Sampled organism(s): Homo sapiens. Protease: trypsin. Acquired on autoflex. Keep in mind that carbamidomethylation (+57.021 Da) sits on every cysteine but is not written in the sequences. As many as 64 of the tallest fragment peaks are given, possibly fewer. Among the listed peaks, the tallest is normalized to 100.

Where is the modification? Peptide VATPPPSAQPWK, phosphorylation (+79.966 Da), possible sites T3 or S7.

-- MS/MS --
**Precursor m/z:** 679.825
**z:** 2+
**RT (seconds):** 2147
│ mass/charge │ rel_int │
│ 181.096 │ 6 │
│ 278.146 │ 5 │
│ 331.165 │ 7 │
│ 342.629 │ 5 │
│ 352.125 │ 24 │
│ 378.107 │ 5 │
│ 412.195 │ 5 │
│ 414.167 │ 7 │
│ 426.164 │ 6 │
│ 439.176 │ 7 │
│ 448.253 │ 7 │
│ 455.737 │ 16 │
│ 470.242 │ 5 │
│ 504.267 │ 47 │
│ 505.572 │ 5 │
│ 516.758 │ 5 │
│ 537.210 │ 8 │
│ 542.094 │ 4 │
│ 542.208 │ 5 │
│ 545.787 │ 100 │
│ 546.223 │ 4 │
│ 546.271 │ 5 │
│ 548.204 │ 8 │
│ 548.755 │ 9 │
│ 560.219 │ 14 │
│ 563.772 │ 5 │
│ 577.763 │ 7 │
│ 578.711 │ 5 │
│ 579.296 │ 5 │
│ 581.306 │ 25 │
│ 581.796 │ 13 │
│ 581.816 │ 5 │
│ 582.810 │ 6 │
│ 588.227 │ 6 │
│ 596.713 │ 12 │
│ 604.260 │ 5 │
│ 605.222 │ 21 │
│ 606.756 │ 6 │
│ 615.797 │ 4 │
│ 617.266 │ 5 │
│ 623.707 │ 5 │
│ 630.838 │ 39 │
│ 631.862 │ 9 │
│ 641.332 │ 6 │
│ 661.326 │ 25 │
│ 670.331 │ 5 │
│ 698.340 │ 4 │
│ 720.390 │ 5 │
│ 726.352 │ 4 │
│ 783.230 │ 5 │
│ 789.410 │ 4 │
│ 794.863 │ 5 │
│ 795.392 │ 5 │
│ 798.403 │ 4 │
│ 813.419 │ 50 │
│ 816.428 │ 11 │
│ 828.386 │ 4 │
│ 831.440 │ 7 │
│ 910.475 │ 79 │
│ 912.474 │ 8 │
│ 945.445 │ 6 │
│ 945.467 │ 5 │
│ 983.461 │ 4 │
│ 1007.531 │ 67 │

Looking at y7 at 813.419, y8 at 910.475 and y9 at 1007.531, the match is with T3, not with S7. The modified site is T3, giving VAT(+79.97)PPPSAQPWK.

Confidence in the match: very strong, 99%
Peak identities:
b3 352.125
QPW internal 412.195
b5-H3PO4 448.253
y8++ 455.737
y9++ 504.267
y10-H3PO4++ 545.787
b5 546.223
y11-H3PO4++ 581.306
precursor-H3PO4++ 630.838
y7 813.419
b9-H3PO4 831.440
y8 910.475
y9 1007.531